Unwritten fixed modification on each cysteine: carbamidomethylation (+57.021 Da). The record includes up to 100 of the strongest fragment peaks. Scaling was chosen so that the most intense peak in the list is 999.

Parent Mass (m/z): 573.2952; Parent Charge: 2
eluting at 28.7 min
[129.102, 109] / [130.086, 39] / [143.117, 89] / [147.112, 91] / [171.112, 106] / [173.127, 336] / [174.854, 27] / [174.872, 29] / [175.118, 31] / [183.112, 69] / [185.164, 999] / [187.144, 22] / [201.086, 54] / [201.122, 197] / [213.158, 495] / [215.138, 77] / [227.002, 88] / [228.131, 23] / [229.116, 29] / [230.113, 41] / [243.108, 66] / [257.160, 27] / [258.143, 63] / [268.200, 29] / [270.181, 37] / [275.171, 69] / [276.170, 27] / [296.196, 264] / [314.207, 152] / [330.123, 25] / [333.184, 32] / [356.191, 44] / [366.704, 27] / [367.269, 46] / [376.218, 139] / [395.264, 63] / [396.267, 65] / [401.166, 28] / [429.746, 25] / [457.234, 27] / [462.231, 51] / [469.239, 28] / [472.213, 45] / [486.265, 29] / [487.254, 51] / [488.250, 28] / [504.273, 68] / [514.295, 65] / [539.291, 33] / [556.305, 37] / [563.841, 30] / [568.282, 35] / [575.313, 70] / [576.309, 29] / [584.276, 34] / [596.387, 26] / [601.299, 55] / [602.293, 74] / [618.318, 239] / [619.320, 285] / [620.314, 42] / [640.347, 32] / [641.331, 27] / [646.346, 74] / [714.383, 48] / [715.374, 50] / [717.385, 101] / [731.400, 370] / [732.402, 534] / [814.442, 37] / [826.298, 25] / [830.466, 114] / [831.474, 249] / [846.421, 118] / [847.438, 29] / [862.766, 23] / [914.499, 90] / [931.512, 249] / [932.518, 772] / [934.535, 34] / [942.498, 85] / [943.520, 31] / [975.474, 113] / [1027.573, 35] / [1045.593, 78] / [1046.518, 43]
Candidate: VAEEAALEASR
Match probability: 90%
Elemental formula: C47H80N14O19 | Mass error: +3.0 ppm | Matched intensity: 10% | From protein: Putative exonuclease GOR (REXO1L1P, Q8IX06) | Taxon: Homo sapiens | Measured neutral mass: 1144.576 Da | Residues whose order the peaks leave open: A9-S10
Annotated peaks: a2 = 143.117, b2 = 171.112, y1 = 175.118, y3 = 333.184, y4 = 462.231, y9++ = 488.250, y5 = 575.313, y6 = 646.346, y7 = 717.385, y8 = 846.421, y9 = 975.474, y10 = 1046.518

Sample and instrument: The sample under study is from Homo sapiens. Digestion of the proteins employed trypsin. Fragment spectra were generated by HCD and measured on Orbitrap Exploris 480.